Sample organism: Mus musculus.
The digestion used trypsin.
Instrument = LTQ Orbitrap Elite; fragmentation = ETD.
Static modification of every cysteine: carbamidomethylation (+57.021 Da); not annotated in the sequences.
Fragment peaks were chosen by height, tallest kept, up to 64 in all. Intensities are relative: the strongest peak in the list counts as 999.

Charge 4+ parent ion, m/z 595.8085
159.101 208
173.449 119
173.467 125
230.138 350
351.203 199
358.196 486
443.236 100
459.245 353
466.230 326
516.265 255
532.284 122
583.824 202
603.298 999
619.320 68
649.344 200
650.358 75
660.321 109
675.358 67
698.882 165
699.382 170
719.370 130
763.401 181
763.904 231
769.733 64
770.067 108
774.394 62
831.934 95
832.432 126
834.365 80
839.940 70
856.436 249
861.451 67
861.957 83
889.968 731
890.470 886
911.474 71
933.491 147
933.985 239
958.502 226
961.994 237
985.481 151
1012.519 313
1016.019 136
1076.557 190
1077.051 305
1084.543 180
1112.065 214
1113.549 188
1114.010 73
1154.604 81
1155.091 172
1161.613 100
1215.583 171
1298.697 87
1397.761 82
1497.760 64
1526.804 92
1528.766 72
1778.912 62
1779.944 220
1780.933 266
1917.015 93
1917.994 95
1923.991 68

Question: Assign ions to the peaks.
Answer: {"532.284": "y5", "619.320": "y6", "159.101": "z1", "230.138": "z2", "358.196": "z3", "459.245": "z4", "516.265": "z5", "603.298": "z6", "660.321": "z7", "443.236": "z9 2+", "583.824": "z12 2+", "649.344": "z13 2+", "698.882": "z14 2+", "763.401": "z15 2+", "831.934": "z16 2+", "958.502": "z19 2+", "1016.019": "z20 2+", "769.733": "z22 3+", "351.203": "c3", "466.230": "c4", "719.370": "c7", "856.436": "c8", "985.481": "c9", "1084.543": "c10", "1215.583": "c11", "861.451": "c16 2+", "889.968": "c17 2+", "933.491": "c18 2+", "961.994": "c19 2+", "1012.519": "c20 2+", "1076.557": "c21 2+", "1112.065": "c22 2+", "1298.697": "z13+H", "1397.761": "z14+H", "1526.804": "z15+H", "1917.015": "z19+H", "699.382": "z14 2+ isotope", "763.904": "z15 2+ isotope", "770.067": "z22 3+ isotope", "832.432": "z16 2+ isotope", "861.957": "c16 2+ isotope", "890.470": "c17 2+ isotope", "933.985": "c18 2+ isotope", "1077.051": "c21 2+ isotope"}

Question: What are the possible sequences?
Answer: GLYDGPVHEVMLPAKPGSGTQAR
Posterior probability: 0.99
Not ruled out: n/a

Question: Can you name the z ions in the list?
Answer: z1, z2, z3, z4, z5, z6, z7, z9, z12, z13, z14, z15, z16, z19, z20 and z22.